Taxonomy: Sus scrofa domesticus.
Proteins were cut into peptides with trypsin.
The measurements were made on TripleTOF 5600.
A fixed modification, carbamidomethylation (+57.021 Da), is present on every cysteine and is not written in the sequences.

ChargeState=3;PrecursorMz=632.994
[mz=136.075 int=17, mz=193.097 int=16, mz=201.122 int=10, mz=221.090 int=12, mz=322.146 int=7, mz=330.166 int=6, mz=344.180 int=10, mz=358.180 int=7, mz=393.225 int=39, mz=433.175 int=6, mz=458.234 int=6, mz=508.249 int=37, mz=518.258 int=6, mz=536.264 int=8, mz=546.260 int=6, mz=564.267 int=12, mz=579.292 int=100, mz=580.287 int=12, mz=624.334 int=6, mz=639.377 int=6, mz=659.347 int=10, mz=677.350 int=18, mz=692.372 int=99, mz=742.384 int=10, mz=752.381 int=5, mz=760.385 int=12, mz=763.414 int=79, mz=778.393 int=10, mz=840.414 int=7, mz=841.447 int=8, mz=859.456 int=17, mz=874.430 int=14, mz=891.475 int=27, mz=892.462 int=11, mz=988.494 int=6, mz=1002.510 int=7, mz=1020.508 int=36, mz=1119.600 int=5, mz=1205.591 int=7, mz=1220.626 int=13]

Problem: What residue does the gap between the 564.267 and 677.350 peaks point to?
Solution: Gap 113.083: leucine or isoleucine (L/I), residue mass 113.084.

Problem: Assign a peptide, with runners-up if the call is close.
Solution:
  GYTELLTVEQALADFAR - 0.99

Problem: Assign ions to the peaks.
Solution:
imm(Y): 136.075
a2: 193.097
int. TV: 201.122
b2: 221.090
int. TVE: 330.166
int. TEL: 344.180
y3: 393.225
b4-H2O: 433.175
y4: 508.249
b5-H2O: 546.260
b5: 564.267
y5: 579.292
b6-H2O: 659.347
b6: 677.350
y6: 692.372
b7-H2O: 760.385
y7: 763.414
b7: 778.393
b8-H2O: 859.456
y8-NH3: 874.430
y8: 891.475
b9-H2O: 988.494
y9-H2O: 1002.510
y9: 1020.508
y10: 1119.600
b11: 1205.591
y11: 1220.626